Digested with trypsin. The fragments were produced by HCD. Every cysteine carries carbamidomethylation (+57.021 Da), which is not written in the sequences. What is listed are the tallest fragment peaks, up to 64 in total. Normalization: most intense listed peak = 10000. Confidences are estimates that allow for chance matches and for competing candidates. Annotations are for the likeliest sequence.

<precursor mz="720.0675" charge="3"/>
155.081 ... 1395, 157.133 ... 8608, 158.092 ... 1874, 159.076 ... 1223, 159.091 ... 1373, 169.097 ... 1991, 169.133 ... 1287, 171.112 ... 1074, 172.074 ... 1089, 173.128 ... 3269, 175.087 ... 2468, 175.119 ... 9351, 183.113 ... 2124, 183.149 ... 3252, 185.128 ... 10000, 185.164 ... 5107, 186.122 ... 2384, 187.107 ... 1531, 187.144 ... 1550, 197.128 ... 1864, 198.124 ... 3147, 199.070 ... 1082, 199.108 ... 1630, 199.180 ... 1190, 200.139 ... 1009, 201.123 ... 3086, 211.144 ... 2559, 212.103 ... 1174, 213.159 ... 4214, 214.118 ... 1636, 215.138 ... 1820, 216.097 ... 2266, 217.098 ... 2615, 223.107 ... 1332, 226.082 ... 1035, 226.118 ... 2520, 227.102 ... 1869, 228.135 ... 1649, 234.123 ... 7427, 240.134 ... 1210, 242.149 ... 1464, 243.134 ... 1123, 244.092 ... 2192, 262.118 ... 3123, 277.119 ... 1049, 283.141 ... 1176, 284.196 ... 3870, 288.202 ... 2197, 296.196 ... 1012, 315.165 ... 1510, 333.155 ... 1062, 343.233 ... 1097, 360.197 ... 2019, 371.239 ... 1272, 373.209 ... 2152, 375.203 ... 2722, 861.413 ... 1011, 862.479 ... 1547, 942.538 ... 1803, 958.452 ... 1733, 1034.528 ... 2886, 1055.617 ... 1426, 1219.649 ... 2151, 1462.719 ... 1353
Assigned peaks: y1 at 175.119; y3 at 360.197; y7 at 862.479; y9 at 1034.528; y11 at 1219.649; y13 at 1462.719; b2 at 185.128; b3 at 284.196; y1-NH3 at 158.092; a2 at 157.133; internal TVN at 315.165
Top hit: AIVIVTVNEGKGDFELLGQR [0.90]
Calculated monoisotopic mass: 2157.1794 Da
Mass error: +0.6 ppm
Bonds covered: 8 of 19
Precursor neutral mass: 2157.181 Da
Residues the ladder does not order: A1-I2, I4-V7, N8-E9, G10-K11, G12-D13, F14-L17, G18-Q19